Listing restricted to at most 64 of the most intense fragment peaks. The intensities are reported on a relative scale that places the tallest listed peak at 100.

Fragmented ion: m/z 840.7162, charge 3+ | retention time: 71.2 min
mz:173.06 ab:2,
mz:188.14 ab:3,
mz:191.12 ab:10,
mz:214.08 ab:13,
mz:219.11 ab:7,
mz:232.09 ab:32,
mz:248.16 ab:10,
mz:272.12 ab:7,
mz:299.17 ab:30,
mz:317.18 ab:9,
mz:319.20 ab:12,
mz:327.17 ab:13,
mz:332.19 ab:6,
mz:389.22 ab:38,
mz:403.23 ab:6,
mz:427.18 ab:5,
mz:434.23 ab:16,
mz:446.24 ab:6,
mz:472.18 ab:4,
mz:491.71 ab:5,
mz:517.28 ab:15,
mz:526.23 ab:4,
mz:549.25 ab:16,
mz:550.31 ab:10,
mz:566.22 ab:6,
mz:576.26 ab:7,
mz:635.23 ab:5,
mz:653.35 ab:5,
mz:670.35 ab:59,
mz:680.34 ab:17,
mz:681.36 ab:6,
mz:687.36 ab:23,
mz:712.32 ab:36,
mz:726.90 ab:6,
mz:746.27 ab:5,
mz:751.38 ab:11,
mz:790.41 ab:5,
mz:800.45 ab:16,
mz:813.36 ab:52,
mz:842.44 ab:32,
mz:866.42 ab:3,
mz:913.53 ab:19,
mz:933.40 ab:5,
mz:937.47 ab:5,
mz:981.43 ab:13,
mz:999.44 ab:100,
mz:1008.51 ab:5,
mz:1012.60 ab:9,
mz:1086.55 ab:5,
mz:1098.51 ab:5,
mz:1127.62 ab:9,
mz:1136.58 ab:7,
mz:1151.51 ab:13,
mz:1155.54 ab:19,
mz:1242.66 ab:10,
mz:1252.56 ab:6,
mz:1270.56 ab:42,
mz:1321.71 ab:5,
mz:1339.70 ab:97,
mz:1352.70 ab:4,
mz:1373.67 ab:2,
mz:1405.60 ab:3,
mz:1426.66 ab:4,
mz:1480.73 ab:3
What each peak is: y2 +TK at 248.16; y3 +A at 319.20; y4 +D at 434.23; y5 +D at 549.25; y6 +Y at 712.32; y7 +T at 813.36; y8 +W at 999.44; y9 +V at 1098.51; y10 +G at 1155.54; y11 +D at 1270.56; y13 +GV at 1426.66; b2 +AF at 219.11; b3 +K[Acetyl] at 389.22; b4 +Q at 517.28; b5 +Y at 680.34; b6 +A at 751.38; b10 at 1151.51; b10^2+ at 576.26; y8-H2O at 981.43; y8-NH3^2+ at 491.71; b13-NH3 at 1405.60; a2 at 191.12; DG internal at 173.06; GVD internal at 272.12; K[Acetyl]Q internal at 299.17; FK[Acetyl]Q internal at 446.24
Interpretation: AFK[Acetyl]QYANDNGVDGVWTYDDATK - 90%
Modified residues: acetylation on K3
Calculated mass: 2519.1241 Da
Mass error: +1.1 ppm
Matched intensity: 51%
Bonds covered: 17 of 21
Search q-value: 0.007
From protein: Immunoglobulin G-binding protein G (spg, P06654)
Location: 325-346
Neutral mass: 2519.127 Da
Residues whose order the peaks leave open: A1-F2, N7-N9, T21-K22

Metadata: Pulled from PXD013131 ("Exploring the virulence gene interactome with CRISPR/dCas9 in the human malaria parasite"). Species sampled: Plasmodium falciparum 3D7. Sample details: strain: 3D7. Protease: trypsin. Instrument: Q Exactive HF-X; fragmentation: HCD.